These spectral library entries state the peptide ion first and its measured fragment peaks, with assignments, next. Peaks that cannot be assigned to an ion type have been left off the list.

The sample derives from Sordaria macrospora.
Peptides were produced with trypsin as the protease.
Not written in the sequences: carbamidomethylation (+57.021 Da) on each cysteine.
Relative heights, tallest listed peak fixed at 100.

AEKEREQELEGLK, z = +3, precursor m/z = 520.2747
129.102 100 y1-H2O+
130.086 44 y1-NH3+
147.112 55 y1+
173.092 51 a2+
201.087 25 b2+
300.154 4 LEG internal
317.216 29 y3+
446.265 6 y4+
559.336 9 y5+
615.815 10 y10++
671.341 5 y11-NH3++
679.868 50 y11++
744.396 6 y12++
1299.600 10 b11+
Match confidence: 99%